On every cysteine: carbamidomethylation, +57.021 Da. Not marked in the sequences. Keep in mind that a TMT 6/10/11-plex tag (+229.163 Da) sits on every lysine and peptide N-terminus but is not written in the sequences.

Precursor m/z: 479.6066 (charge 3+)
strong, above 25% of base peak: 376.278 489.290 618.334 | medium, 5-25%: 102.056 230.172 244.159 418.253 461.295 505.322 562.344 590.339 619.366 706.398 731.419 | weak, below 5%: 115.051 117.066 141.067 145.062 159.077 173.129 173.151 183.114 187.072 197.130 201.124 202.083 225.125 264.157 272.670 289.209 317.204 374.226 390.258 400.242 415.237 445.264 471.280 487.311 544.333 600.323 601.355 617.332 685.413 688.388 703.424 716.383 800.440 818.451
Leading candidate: STAELSGGEK 99%
PTMs: only the fixed ones | Elemental formula: C55[13C]8H107N13[15N]2O22 | Source protein: ABC transporter related (Dhaf_3888, B8FSB6) | Residues: 141-150 | Taxon: Desulfitobacterium hafniense | Measured neutral mass: 1435.798 Da | Stretches of unproven order: none
What each peak is: 102.056 = imm(E) | 115.051 = int GG | 117.066 = int SG-28 | 145.062 = int SG | 159.077 = int GE-28 | 173.129 = int LS-28 | 183.114 = int LS-18 | 187.072 = int GE | 201.124 = int LS | 202.083 = int SGG | 230.172 = tag ion | 244.159 = y2-18^2+ | 272.670 = y3-18^2+ | 289.209 = a1 | 317.204 = b1 | 376.278 = y1 | 390.258 = a2 | 400.242 = b2-18 | 418.253 = b2 | 461.295 = a3 | 471.280 = b3-18 | 487.311 = y2-18 | 489.290 = b3 | 505.322 = y2 | 544.333 = y3-18 | 562.344 = y3 | 590.339 = a4 | 600.323 = b4-18 | 601.355 = y4-18 | 618.334 = b4 | 619.366 = y4 | 688.388 = y5-18 | 703.424 = a5 | 706.398 = y5 | 731.419 = b5 | 800.440 = b6-18 | 818.451 = b6

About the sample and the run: Sample species: Desulfitobacterium hafniense DCB-2. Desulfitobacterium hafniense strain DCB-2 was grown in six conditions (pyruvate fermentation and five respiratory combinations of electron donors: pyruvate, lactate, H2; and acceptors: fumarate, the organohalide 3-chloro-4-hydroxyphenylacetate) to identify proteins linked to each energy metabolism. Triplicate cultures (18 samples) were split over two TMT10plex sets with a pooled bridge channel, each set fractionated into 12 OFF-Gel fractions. The sample: strain: DCB-2; material: cells; extract: OFF-Gel peptide fraction; fraction: 02. The digestion used trypsin. Setup: Orbitrap Fusion Lumos, HCD.